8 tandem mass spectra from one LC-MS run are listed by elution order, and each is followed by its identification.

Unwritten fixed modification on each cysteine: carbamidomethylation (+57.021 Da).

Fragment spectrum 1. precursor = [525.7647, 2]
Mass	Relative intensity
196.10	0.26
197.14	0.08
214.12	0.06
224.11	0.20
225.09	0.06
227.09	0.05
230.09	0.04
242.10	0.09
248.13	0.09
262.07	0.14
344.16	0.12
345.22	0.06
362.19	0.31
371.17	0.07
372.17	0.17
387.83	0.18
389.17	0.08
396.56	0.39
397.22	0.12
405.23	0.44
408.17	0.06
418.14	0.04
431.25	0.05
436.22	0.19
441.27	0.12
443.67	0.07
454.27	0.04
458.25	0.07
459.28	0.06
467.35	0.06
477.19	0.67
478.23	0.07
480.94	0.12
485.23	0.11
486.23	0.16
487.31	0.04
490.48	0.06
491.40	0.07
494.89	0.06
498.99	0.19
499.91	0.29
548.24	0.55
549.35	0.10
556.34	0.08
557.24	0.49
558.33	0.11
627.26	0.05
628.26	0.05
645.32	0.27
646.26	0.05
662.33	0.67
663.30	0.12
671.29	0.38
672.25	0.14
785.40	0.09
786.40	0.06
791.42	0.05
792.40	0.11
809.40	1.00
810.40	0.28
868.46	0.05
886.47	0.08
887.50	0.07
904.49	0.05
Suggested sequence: QLFNADNTK
P(correct): 99%
Mods: none; Mass error: +0.6 ppm; Bonds covered: 6 of 8
Peak identities: a2 at 214.12; b2-H2O at 224.11; b2 at 242.10; y2 at 248.13; y3-H2O at 344.16; y3 at 362.19; b3-H2O at 371.17; b3-NH3 at 372.17; b3 at 389.17; y7^2 at 405.23; y4 at 477.19; y4 iso1 at 478.23; b4-H2O at 485.23; b4-NH3 at 486.23; b4-NH3 iso1 at 487.31; y5 at 548.24; y5 iso1 at 549.35; b5-H2O at 556.34; b5-NH3 at 557.24; b5-NH3 iso1 at 558.33; y6 at 662.33; y6 iso1 at 663.30; b6-H2O at 671.29; b7-H2O at 785.40; y7-H2O at 791.42; y7 at 809.40; y7 iso1 at 810.40; b8-H2O at 886.47

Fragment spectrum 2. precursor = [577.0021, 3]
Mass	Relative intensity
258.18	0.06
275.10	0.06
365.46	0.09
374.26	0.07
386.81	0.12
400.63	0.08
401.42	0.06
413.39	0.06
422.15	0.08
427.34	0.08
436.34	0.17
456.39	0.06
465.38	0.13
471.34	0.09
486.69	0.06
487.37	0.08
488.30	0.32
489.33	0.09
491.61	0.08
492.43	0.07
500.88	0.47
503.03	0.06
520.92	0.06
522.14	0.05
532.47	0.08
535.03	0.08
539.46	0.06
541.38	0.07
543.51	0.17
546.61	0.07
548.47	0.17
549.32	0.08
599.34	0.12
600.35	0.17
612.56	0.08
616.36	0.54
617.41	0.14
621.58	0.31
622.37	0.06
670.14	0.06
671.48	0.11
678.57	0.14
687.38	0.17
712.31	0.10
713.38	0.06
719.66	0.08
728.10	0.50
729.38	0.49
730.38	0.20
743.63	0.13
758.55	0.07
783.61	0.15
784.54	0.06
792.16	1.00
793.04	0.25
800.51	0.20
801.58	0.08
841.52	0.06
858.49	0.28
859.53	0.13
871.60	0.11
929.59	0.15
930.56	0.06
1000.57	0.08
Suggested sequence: KKTELSLAELQNVQK
P(correct): 99%
Mods: none; Mass error: +3.7 ppm; Bonds covered: 11 of 14
Peak identities: y2-NH3 at 258.18; y2 at 275.10; y6^2 at 365.46; y3 at 374.26; b7^2 at 400.63; b8-H2O^2 at 427.34; b8^2 at 436.34; y8^2 at 465.38; y4-NH3 at 471.34; b4 at 487.37; y4 at 488.30; y4 iso1 at 489.33; b9^2 at 500.88; b10-H2O^2 at 548.47; y5-NH3 at 599.34; b5 at 600.35; y5 at 616.36; y5 iso1 at 617.41; b11^2 at 621.58; b12^2 at 678.57; b6 at 687.38; b13^2 at 728.10; y6 at 729.38; y6 iso1 at 730.38; b14^2 at 792.16; b7 at 800.51; b7 iso1 at 801.58; y7 at 858.49; y7 iso1 at 859.53; b8 at 871.60; y8 at 929.59; y8 iso1 at 930.56; b9 at 1000.57

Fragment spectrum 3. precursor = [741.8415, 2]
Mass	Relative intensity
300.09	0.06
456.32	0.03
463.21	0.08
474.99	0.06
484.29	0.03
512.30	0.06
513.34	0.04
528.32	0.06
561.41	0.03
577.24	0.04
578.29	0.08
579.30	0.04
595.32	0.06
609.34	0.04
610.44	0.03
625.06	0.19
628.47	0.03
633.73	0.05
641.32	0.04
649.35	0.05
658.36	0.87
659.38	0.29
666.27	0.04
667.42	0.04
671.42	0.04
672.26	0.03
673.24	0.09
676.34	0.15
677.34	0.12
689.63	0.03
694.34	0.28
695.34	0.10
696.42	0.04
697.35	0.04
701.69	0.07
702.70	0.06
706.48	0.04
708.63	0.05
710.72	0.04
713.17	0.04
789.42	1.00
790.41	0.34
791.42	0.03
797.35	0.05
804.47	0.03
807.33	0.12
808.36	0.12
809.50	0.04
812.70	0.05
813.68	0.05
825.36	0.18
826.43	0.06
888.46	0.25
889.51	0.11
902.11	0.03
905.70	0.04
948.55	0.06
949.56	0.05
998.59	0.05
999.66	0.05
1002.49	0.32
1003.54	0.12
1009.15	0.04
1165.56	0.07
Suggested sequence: DTTYNVMPDADLK
P(correct): 99%
Mods: none; Mass error: -1.6 ppm; Bonds covered: 6 of 12
Peak identities: b3-H2O at 300.09; b4-H2O at 463.21; y5 at 561.41; b5-H2O at 577.24; b5-NH3 at 578.29; b5-NH3 iso1 at 579.30; b5 at 595.32; y11-H2O^2 at 625.06; y6-NH3 at 641.32; y6 at 658.36; y6 iso1 at 659.38; b6-H2O at 676.34; b6 at 694.34; b6 iso1 at 695.34; y7 at 789.42; y7 iso1 at 790.41; a7 at 797.35; b7-H2O at 807.33; b7 at 825.36; b7 iso1 at 826.43; y8 at 888.46; y8 iso1 at 889.51; y9 at 1002.49; y9 iso1 at 1003.54; y10 at 1165.56

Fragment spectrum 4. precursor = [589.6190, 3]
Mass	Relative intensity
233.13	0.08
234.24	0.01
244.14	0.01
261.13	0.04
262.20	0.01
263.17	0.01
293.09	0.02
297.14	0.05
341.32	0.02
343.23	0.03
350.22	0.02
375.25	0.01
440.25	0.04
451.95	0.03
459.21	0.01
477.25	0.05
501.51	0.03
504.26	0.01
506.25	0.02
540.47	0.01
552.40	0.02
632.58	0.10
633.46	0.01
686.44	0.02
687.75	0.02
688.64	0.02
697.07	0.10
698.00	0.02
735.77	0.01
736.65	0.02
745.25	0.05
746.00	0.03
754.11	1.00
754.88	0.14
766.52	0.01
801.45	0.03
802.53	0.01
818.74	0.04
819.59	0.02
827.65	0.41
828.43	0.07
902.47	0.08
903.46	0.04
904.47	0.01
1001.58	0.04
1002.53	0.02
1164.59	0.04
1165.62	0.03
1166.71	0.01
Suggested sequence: IFNEVYVTDDMVGHK
P(correct): 99%
Mods: none; Mass error: +0.4 ppm; Bonds covered: 10 of 14
Peak identities: a2 at 233.13; b2 at 261.13; y4 at 440.25; y8^2 at 451.95; y9^2 at 501.51; y11^2 at 632.58; y6 at 686.44; y12^2 at 697.07; y13^2 at 754.11; y7 at 801.45; y7 iso1 at 802.53; y14^2 at 827.65; y8 at 902.47; y8 iso1 at 903.46; y9 at 1001.58; y9 iso1 at 1002.53; y10 at 1164.59; y10 iso1 at 1165.62

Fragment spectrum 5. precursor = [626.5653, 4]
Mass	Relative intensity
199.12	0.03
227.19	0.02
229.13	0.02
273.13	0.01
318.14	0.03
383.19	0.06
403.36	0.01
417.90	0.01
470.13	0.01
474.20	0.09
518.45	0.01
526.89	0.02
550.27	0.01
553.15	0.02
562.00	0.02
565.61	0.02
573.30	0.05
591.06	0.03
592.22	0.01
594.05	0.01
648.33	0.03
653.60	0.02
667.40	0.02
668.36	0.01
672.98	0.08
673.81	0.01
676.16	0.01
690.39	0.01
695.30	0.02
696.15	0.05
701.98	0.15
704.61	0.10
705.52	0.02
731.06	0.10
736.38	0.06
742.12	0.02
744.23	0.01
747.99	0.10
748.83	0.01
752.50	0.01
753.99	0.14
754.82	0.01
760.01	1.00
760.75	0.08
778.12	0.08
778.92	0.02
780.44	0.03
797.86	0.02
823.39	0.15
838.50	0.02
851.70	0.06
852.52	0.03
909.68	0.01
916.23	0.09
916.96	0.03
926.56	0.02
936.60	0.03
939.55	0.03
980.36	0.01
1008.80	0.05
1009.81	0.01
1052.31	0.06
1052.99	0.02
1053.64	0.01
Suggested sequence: LISSSGQEFFGVAGHTSIHIMER
P(correct): 99%
Mods: none; Mass error: -0.2 ppm; Bonds covered: 8 of 22
Peak identities: a2 at 199.12; b2 at 227.19; b4-H2O at 383.19; y19^3 at 701.98; y13^2 at 704.61; y20^3 at 731.06; y14^2 at 778.12; y6-H2O at 780.44; y15^2 at 851.70; y16^2 at 916.23; y18^2 at 1008.80; y19^2 at 1052.31

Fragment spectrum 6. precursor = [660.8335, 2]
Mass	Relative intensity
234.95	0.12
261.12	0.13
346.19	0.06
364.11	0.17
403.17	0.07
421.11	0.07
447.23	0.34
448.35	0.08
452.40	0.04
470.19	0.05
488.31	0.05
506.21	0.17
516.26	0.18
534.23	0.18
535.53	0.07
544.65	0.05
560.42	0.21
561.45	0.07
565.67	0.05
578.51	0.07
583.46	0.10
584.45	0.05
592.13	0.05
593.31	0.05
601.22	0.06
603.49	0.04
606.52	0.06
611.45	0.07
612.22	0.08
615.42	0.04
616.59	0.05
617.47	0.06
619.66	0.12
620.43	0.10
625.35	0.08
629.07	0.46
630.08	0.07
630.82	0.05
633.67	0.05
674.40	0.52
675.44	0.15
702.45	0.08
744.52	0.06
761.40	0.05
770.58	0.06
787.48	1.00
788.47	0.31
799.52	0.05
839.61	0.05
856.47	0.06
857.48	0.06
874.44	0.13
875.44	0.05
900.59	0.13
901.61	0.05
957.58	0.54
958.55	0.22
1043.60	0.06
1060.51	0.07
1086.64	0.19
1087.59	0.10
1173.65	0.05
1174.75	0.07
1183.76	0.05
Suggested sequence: M[Oxidation]SEGIINLWNK
P(correct): 99%
Mods: oxidation on M1; Mass error: -1.5 ppm; Bonds covered: 9 of 10
Peak identities: b2 at 234.95; y2 at 261.12; b3-H2O at 346.19; b3 at 364.11; b4-H2O at 403.17; b4 at 421.11; y3 at 447.23; y3 iso1 at 448.35; a5 at 506.21; b5-H2O at 516.26; b5 at 534.23; y4 at 560.42; y4 iso1 at 561.45; y5 at 674.40; y5 iso1 at 675.44; b7 at 761.40; y6 at 787.48; y6 iso1 at 788.47; b8-H2O at 856.47; b8 at 874.44; b8 iso1 at 875.44; y7 at 900.59; y7 iso1 at 901.61; y8 at 957.58; y8 iso1 at 958.55; b9 at 1060.51; y9 at 1086.64; y9 iso1 at 1087.59; y10 at 1173.65

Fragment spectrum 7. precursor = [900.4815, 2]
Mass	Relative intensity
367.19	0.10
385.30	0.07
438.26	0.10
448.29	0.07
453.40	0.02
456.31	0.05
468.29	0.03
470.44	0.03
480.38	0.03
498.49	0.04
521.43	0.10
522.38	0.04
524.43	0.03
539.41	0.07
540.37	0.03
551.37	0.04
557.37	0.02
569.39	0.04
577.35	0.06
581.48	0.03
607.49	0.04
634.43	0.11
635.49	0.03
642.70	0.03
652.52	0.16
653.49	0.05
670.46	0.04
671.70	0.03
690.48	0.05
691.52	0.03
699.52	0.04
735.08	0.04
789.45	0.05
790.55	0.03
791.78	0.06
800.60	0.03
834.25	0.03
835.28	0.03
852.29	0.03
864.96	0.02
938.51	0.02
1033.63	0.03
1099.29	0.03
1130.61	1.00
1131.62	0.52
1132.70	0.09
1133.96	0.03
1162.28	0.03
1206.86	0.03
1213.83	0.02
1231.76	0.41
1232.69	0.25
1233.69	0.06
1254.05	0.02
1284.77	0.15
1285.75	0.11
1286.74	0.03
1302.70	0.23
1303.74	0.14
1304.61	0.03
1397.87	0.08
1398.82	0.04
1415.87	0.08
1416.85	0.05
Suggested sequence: ISLALATPEDVLEWSR
P(correct): 99%
Mods: none; Mass error: +1.1 ppm; Bonds covered: 10 of 15
Peak identities: b4-H2O at 367.19; b4 at 385.30; y3 at 448.29; a5 at 470.44; b5-H2O at 480.38; b5 at 498.49; b6-H2O at 551.37; b6 at 569.39; y4 at 577.35; b7-H2O at 652.52; b7 at 670.46; y5 at 690.48; y5 iso1 at 691.52; y6 at 789.45; y6 iso1 at 790.55; y14^2 at 800.60; y8 at 1033.63; y9 at 1130.61; y9 iso1 at 1131.62; y10 at 1231.76; y10 iso1 at 1232.69; y11-H2O at 1284.77; y11-H2O iso1 at 1285.75; y11 at 1302.70; y11 iso1 at 1303.74; y12-H2O at 1397.87; y12 at 1415.87; y12 iso1 at 1416.85

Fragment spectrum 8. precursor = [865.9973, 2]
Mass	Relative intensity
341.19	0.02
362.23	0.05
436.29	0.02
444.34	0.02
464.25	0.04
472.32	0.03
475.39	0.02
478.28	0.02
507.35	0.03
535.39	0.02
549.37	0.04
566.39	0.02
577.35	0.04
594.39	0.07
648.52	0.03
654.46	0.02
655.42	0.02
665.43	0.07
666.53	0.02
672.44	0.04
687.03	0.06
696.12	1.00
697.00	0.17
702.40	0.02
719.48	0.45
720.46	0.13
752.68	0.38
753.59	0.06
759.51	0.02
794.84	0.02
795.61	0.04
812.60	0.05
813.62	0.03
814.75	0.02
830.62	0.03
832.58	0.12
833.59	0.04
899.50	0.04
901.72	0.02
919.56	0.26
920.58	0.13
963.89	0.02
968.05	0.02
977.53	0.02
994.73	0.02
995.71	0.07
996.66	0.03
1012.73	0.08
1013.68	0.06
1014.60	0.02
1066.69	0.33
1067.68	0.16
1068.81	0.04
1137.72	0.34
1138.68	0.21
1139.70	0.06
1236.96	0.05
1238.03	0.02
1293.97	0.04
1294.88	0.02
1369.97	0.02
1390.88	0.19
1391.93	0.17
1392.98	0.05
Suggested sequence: LNLPGVAFSLPFLSQK
P(correct): 99%
Mods: none; Mass error: +1.9 ppm; Bonds covered: 9 of 15
Peak identities: b3 at 341.19; y3 at 362.23; y4 at 475.39; b5-NH3 at 478.28; a6 at 566.39; b6-NH3 at 577.35; b6 at 594.39; b7-NH3 at 648.52; b7 at 665.43; b7 iso1 at 666.53; y13^2 at 696.12; y6-NH3 at 702.40; y6 at 719.48; y6 iso1 at 720.46; y14^2 at 752.68; b8-NH3 at 795.61; b8 at 812.60; b8 iso1 at 813.62; y7 at 832.58; y7 iso1 at 833.59; b9 at 899.50; y8 at 919.56; y8 iso1 at 920.58; b10-H2O at 994.73; b10-NH3 at 995.71; b10-NH3 iso1 at 996.66; b10 at 1012.73; b10 iso1 at 1013.68; y9 at 1066.69; y9 iso1 at 1067.68; y10 at 1137.72; y10 iso1 at 1138.68; b13 at 1369.97; y13 at 1390.88; y13 iso1 at 1391.93

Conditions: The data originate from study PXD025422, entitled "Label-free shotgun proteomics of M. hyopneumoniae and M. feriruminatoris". Species listed for the study: Mesomycoplasma hyopneumoniae 232 and Mycoplasma feriruminatoris. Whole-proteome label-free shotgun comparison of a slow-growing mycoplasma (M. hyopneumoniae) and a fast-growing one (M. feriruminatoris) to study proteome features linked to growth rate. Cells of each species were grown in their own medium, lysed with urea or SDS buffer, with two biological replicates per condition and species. Washed cell pellets lysed in urea or SDS (FASP) buffer, reduced, alkylated, digested with Lys-C then trypsin, C18 desalted; nanoLC C18 120 min gradient on LTQ-Orbitrap Velos Pro, positive DDA top-20 CID. The sample: strain: 232; material: cells; medium: Hayflick medium without glucose with 0.5% sodium pyruvate; time: 48 h growth. Digestion enzyme: trypsin. Setup: LTQ Orbitrap Velos, CID. Fragment masses are of low resolution, good to about 0.5 m/z.